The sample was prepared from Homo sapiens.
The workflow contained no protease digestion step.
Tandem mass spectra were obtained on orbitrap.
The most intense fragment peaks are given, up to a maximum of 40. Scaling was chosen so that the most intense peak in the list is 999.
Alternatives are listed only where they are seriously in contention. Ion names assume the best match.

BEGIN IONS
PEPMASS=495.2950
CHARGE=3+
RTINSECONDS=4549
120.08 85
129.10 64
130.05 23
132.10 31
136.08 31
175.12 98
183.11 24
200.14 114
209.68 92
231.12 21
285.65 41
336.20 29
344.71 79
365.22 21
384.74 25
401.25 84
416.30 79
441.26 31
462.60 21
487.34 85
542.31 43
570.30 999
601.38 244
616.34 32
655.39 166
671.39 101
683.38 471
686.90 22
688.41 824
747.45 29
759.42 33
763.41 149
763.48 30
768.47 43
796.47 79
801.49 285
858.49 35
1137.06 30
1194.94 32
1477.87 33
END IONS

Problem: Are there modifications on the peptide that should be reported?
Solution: None to report.

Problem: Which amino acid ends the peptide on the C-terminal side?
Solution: Arginine [R].

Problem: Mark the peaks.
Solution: y1 (175.12) | y3-NH3(2+) (200.14) | b5(2+) (285.65) | y6-NH3(2+) (336.20) | y6(2+) (344.71) | y7(2+) (401.25) | y3 (416.30) | b4 (441.26) | y4 (487.34) | a5 (542.31) | b5 (570.30) | y5 (601.38) | b12(2+) (655.39) | y6-NH3 (671.39) | b6 (683.38) | y6 (688.41) | a7 (768.47) | b7 (796.47) | y7 (801.49)

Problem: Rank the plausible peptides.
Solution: GRINEILSNALKR
Probability correct: 0.99

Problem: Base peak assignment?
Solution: The peak at m/z 570.30 is assigned to b5, which represents the first 5 residues (GRINE), charge 1+.

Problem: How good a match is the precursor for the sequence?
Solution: The error is +0.1 ppm relative to the theoretical m/z of 495.2950.

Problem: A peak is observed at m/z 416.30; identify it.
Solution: m/z 416.30 is labelled y3, which refers to the last 3 residues (LKR), charge 1+.